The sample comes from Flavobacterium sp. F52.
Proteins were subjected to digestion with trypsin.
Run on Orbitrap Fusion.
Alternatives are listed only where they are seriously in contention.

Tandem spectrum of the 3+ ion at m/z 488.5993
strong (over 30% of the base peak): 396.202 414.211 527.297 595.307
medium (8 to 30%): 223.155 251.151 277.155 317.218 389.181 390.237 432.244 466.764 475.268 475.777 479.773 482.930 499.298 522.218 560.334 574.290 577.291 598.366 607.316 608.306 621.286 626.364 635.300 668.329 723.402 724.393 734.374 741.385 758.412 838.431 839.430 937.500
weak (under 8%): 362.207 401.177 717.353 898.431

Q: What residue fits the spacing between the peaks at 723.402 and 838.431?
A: A difference of 115.029 is observed; it matches aspartate (D), residue mass 115.027.

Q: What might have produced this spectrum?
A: {"HLYLVDKYDIGK": "firm"}

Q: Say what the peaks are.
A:
mz,ion
223.155,a2
251.151,b2
277.155,internal LY
317.218,y3
362.207,y6²⁺
390.237,internal LYL
396.202,b3-H2O
414.211,b3
432.244,y4
482.930,parent-NH3³⁺
499.298,a4
522.218,internal DKYD
527.297,b4
574.290,b9²⁺
577.291,y5-H2O
595.307,y5
598.366,a5
607.316,y10²⁺
626.364,b5
723.402,y6
741.385,b6
838.431,y7
937.500,y8

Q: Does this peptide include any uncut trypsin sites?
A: The sequence shows 1: after K7.